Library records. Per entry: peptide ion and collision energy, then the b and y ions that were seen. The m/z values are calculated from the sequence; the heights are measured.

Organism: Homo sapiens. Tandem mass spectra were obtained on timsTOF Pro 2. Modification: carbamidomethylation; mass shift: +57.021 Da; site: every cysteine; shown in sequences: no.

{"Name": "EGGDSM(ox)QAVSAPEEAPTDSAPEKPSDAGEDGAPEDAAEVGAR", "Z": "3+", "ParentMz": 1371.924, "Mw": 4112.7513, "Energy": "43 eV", "peak_list": [[531.289,100,"y5"],[673.363,78,"y7"],[721.246,74,"b7"],[792.283,85,"b8"],[907.395,89,"y19^2+"],[1014.485,65,"y10"],[1049.420,43,"b11"],[1084.491,59,"y22^2+"],[1085.522,67,"y11"],[1320.089,83,"y27^2+"],[1475.595,69,"b15"],[1533.176,70,"y31^2+"]]}

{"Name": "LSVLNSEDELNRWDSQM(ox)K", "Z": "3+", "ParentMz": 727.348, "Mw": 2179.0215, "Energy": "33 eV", "peak_list": [[300.192,67,"b3"],[783.846,95,"y12^2+"],[827.362,68,"y13^2+"],[879.918,61,"b15^2+"],[884.384,73,"y14^2+"],[940.926,100,"y15^2+"],[990.460,91,"y16^2+"],[1033.976,79,"y17^2+"]]}

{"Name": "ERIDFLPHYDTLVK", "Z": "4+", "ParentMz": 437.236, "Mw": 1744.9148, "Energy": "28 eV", "peak_list": [[246.181,31,"y2"],[286.151,49,"b2"],[399.235,86,"b3"],[438.235,47,"y7^2+"],[486.761,42,"y8^2+"],[514.262,100,"b4"],[661.330,95,"b5"],[738.403,74,"y6"],[774.414,42,"b6"],[875.462,49,"y7"],[972.515,35,"y8"]]}